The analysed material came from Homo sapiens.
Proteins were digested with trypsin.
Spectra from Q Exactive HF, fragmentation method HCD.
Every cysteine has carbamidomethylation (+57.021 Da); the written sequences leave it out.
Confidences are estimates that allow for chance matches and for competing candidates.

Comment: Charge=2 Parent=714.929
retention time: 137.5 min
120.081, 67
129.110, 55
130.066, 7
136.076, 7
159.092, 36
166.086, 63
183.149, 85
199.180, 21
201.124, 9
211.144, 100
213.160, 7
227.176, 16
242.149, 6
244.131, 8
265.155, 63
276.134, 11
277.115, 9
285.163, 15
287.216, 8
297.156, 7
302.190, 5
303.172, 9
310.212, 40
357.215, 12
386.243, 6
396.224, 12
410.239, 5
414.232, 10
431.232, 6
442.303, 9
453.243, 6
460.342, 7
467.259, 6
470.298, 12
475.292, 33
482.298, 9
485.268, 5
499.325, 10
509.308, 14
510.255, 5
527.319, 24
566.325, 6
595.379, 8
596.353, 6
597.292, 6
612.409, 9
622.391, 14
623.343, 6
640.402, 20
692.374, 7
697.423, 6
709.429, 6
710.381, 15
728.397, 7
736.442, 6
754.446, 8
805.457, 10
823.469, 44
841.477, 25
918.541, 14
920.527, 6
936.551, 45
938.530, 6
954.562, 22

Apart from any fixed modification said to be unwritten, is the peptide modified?
None.

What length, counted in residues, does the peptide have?
15 residues in total.

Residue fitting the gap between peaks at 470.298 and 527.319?
Peak-to-peak difference 57.021; matches glycine (G), residue mass 57.021.

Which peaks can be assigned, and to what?
166.086 y(1)+ +F
265.155 y(2)+ +V
475.292 y(4)+ +PI
227.176 b(2)+ +LL
470.298 b(5)+ +SGV
527.319 b(6)+ +G
640.402 b(7)+ +I
697.423 b(8)+ +G
754.446 b(9)+ +G
841.477 b(10)+ +S
954.562 b(11)+ +I
509.308 b(6)-H2O+
622.391 b(7)-H2O+
736.442 b(9)-H2O+
823.469 b(10)-H2O+
936.551 b(11)-H2O+
199.180 a(2)+
442.303 a(5)+
499.325 a(6)+
612.409 a(7)+
183.149 int IP-CO
201.124 int LS
211.144 int IP
213.160 int IV
244.131 int SGV
310.212 int PIV
357.215 int LSGV
120.081 imm(F)

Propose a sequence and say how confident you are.
LLSGVGIGGSIPIVF
Confidence: 0.99
Alternative assignments: none

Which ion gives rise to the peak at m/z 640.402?
The annotation at m/z 640.402 is b(7)+, which stands for the first 7 residues (LLSGVGI), charge 1+.